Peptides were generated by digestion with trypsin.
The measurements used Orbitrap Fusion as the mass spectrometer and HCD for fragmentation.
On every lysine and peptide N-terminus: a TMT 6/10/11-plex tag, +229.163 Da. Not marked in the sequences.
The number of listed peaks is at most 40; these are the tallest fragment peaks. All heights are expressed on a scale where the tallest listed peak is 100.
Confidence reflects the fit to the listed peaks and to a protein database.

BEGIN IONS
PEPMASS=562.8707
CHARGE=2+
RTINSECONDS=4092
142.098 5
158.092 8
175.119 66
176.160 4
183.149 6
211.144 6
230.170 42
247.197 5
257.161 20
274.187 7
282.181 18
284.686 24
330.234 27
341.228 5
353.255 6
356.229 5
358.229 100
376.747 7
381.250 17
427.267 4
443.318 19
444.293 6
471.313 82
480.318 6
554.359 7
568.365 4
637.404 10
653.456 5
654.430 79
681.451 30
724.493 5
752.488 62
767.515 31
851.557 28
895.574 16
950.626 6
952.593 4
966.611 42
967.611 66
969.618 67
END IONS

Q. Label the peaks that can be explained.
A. 175.119 [y1 +R], 274.187 [y2 +V], 444.293 [y4 +AV], 654.430 [y6 +PI], 767.515 [y7 +I], 358.229 [b1 +Q], 471.313 [b2 +I], 568.365 [b3 +P], 681.451 [b4 +I], 752.488 [b5 +A], 851.557 [b6 +V], 950.626 [b7 +V], 158.092 [y1-NH3], 257.161 [y2-NH3], 356.229 [y3-NH3], 427.267 [y4-NH3], 637.404 [y6-NH3], 330.234 [a1], 443.318 [a2], 653.456 [a4], 724.493 [a5], 554.359 [precursor-NH3^2], 183.149 [internal-IP-CO], 211.144 [internal-IP], 282.181 [internal-PIA], 381.250 [internal-PIAV], 480.318 [internal-PIAVV], 230.170 [intact tag]

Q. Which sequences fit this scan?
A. {"QIPIAVVR": "99%"}

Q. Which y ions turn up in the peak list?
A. y1, y2, y4, y6 and y7.

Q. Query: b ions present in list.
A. b1, b2, b3, b4, b5, b6 and b7.

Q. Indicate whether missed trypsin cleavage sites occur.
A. Count: 0.